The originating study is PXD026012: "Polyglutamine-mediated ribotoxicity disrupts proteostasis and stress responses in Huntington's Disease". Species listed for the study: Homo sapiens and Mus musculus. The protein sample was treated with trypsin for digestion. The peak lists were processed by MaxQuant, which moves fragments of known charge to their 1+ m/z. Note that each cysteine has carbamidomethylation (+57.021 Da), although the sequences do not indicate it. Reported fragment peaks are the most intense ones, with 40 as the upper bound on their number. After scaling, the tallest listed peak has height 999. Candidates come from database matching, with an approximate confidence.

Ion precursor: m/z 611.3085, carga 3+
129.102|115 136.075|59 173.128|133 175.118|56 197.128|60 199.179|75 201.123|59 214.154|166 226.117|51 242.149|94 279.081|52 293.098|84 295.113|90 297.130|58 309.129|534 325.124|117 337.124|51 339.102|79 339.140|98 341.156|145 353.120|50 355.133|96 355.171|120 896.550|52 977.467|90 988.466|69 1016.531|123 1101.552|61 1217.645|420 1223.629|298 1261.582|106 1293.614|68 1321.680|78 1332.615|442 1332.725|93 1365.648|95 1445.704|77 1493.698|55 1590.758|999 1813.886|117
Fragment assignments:
175.12,y1+ +R
1365.65,y12+
1493.70,y13+ +Q
1590.76,y14+ +P
242.15,b2+ +QI
214.15,a2+
ID: QIPQATASMKDGKWDR
Reliability: 90%
Elemental formula: C78H126N24O25S | Calculated monoisotopic mass: 1830.9047 Da | Bonds covered: 4 of 15 | From protein: D-3-phosphoglycerate dehydrogenase (Phgdh, Q61753) | Taxon: Mus musculus